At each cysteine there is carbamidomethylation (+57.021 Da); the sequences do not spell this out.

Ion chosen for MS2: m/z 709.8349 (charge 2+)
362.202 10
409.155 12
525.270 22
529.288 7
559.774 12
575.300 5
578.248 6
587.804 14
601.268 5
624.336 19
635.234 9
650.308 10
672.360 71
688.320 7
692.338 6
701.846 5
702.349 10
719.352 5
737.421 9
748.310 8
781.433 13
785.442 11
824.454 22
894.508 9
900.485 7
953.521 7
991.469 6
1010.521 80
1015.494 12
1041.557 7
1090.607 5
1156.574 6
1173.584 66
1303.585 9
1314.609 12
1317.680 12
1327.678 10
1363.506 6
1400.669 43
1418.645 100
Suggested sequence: NMYGESLVYTNK
Estimated probability: 99%
Error: +0.3 ppm
Explained intensity: 35%
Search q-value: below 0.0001
Protein's organism: Phytophthora nicotianae
Observed mass: 1417.655 Da
Residues whose order the peaks leave open: N1-M2, G4-E5, T10-K12
Peak labels: 362.202 = y3, 409.155 = b3, 525.270 = y4, 624.336 = y5, 737.421 = y6, 824.454 = y7, 1010.521 = y9, 1173.584 = y10

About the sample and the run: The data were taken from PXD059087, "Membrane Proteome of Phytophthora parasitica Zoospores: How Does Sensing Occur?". The sample analysed here came from Phytophthora nicotianae. Conditions of this sample: material: zoospore flagella membrane fraction; time: zoospore stage; medium: V8 liquid medium, then 2% water agar for 7 days, zoospores released in water; extract: membrane-enriched (Mem-PER), SDS-PAGE gel band in-gel tryptic digest. Digestion of the proteins employed trypsin. What were the spectra measured on? timsTOF Pro.